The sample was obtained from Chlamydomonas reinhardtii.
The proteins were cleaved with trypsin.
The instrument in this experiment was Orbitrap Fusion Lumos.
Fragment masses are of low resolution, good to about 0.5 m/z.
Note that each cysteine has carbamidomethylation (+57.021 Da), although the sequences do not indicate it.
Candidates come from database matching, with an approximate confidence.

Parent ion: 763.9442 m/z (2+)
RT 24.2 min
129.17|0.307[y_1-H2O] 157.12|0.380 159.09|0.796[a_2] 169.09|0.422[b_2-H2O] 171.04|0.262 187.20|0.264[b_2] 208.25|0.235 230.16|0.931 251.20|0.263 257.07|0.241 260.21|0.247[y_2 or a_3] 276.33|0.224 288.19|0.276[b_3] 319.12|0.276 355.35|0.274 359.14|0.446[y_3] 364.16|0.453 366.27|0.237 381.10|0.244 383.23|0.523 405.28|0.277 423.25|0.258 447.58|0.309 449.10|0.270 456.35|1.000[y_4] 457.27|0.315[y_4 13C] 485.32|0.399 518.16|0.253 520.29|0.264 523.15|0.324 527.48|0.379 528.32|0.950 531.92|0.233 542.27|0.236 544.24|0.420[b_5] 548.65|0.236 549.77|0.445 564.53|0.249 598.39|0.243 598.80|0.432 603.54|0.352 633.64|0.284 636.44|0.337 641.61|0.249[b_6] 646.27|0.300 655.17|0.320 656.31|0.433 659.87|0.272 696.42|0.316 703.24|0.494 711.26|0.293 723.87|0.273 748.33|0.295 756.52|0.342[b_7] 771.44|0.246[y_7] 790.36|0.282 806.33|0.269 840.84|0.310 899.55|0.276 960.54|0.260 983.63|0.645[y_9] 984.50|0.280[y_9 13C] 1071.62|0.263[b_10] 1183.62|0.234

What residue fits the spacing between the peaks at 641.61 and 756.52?
Peak-to-peak difference 114.91; matches aspartate (D), residue mass 115.03.

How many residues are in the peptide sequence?
Peptide length = 14 residues.

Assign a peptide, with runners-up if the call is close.
SVTKKPDLSDPVLK
How sure: very high, 99%

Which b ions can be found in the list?
b2, b3, b5, b6, b7 and b10.

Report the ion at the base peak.
The identity of the m/z 456.35 peak is y_4: the last 4 residues (PVLK), charge 1+.